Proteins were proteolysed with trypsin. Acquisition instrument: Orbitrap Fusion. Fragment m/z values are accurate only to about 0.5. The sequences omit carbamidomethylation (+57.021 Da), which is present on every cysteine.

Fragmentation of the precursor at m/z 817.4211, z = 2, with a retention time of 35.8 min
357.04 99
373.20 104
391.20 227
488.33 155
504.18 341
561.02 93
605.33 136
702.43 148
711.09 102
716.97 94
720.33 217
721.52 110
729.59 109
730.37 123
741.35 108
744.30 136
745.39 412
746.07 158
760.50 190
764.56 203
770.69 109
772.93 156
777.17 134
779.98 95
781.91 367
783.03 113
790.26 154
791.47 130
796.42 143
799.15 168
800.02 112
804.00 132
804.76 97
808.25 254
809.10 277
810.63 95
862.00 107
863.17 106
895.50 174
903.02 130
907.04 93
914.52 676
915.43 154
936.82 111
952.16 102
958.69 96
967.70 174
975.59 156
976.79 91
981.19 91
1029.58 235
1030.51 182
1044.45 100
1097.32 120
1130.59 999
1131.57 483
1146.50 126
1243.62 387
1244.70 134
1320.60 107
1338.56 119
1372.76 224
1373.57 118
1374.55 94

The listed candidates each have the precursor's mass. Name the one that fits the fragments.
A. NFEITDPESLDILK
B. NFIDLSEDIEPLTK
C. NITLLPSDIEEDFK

(A)
b and y ions matched in the spectrum: 14 for A, 2 for B and 4 for C.

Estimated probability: 99%
What each peak is: 488.33 = y4 | 914.52 = y8 | 1029.58 = y9 | 1130.59 = y10 | 1243.62 = y11 | 1372.76 = y12 | 760.50 = y13++ | 391.20 = b3 | 504.18 = b4 | 605.33 = b5 | 720.33 = b6 | 1146.50 = b10 | 373.20 = b3-H2O or y3 | 721.52 = b6 isotope | 915.43 = y8 isotope | 1030.51 = y9 isotope | 1131.57 = y10 isotope | 1244.70 = y11 isotope | 1373.57 = y12 isotope